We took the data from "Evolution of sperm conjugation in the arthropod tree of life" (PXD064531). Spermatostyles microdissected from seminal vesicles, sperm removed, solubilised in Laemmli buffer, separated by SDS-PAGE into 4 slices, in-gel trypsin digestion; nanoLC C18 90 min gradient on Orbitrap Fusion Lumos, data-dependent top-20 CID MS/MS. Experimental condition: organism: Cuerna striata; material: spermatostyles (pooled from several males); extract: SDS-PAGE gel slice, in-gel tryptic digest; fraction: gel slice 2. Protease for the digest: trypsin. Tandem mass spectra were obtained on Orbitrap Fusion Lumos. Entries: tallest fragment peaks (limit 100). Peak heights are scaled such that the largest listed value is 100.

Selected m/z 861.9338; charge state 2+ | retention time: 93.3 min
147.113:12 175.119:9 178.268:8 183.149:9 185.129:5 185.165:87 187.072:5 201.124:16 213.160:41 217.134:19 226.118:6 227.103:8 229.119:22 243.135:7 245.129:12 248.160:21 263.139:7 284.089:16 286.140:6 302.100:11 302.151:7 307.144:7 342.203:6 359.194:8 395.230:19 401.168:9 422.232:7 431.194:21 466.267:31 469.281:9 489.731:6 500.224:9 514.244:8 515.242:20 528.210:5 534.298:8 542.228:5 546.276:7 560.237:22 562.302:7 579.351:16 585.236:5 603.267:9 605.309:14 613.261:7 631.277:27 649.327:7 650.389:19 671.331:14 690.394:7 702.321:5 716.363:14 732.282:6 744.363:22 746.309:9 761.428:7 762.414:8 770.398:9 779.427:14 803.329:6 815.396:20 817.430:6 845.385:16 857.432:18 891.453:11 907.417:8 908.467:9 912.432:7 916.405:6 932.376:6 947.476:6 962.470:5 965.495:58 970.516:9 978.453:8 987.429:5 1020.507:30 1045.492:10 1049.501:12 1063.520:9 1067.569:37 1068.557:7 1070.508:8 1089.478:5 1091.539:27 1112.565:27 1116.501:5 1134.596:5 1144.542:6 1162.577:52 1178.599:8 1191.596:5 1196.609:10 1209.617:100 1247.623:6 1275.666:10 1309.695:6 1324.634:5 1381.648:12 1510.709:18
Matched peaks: 147.113 y(1), 248.160 y(2), 395.230 y(3), 466.267 y(4), 579.351 y(5), 650.389 y(6), 779.427 y(7), 908.467 y(8), 965.495 y(9), 1112.565 y(10), 1209.617 y(11), 605.309 y(11)^2, 1324.634 y(12), 1510.709 y(14), 213.160 b(2), 342.203 b(3), 815.396 b(8), 891.453 y(8)-17, 947.476 y(9)-18, 1191.596 y(11)-18, 185.165 a(2), 185.129 int(AL), 187.072 int(EG), 201.124 int(VE-28), 217.134 int(PF-28), 229.119 int(VE), 245.129 int(PF), 284.089 int(EGD-18), 286.140 int(VEG), 302.100 int(EGD), 302.151 int(PFG), 401.168 int(VEGD), 431.194 int(PFGE), 560.237 int(PFGEE), 631.277 int(PFGEEA)
First choice: IVEGDPFGEEALAFTK, 99%
Modifications: none; Elemental formula: C79H119N17O26; Monoisotopic mass: 1721.8512 Da; Matched intensity: 53%; From protein: Staphylococcal nuclease domain-containing protein 1 (g.22034, A0A1B6EL67); Location: 566-581; Precursor neutral mass: 1721.853 Da; Order taken from the database: I1-V2
Likely co-fragmented peptide: LPDHVSLEEAALLEPLSVGVHAC(cam)K [z=3] - 307.144 y(2), 515.242 y(4), 562.302 b(5), 649.327 b(6), 671.331 y(6), 762.414 b(7), 770.398 y(7), 857.432 y(8), 970.516 y(9), 1020.507 b(9), 1067.569 y(10), 1091.539 b(10), 1162.577 b(11), 1196.609 y(11), 1275.666 b(12), 1309.695 y(12)